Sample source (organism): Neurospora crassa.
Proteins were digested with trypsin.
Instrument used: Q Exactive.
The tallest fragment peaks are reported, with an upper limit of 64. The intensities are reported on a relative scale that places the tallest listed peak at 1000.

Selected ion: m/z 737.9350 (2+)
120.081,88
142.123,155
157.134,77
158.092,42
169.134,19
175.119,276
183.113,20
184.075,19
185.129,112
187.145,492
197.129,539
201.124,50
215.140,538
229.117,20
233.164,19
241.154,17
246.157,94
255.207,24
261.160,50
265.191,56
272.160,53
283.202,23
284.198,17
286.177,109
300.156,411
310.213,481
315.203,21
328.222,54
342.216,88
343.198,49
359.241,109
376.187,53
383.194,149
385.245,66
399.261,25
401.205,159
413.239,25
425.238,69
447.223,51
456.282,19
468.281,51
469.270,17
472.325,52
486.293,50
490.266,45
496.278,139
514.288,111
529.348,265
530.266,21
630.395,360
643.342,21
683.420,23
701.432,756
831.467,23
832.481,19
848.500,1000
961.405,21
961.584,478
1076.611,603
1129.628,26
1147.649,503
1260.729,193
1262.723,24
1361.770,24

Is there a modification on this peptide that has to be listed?
No modification to report.

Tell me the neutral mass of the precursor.
Mass (neutral) 1473.855 Da, computed as (m/z − 1.00728) × 2.

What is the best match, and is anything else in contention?
ITLADLFATGIIAR (prob. 0.99)

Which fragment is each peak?
mz,ion
175.119,y1+
246.157,y2+
359.241,y3+
472.325,y4+
529.348,y5+
630.395,y6+
701.432,y7+
848.500,y8+
961.584,y9+
1076.611,y10+
1147.649,y11+
1260.729,y12+
1361.770,y13+
215.140,b2+
328.222,b3+
399.261,b4+
514.288,b5+
158.092,y1-NH3+
342.216,y3-NH3+
683.420,y7-H2O+
831.467,y8-NH3+
1129.628,y11-H2O+
197.129,b2-H2O+
310.213,b3-H2O+
496.278,b5-H2O+
187.145,a2+
486.293,a5+
157.134,internal LA-CO
185.129,internal LA
201.124,internal DL-CO
229.117,internal DL
233.164,internal LF-CO
261.160,internal LF
272.160,internal TGI
284.198,internal GII
286.177,internal TLA
300.156,internal LAD
343.198,internal ATGI
376.187,internal DLF
385.245,internal TGII
401.205,internal TLAD
413.239,internal LADL
447.223,internal ADLF
120.081,immonium F

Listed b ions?
b2, b3, b4 and b5.

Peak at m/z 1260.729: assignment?
mz=1260.729; ion=y12+; description=the last 12 residues (LADLFATGIIAR), charge 1+

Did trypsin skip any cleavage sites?
No, none.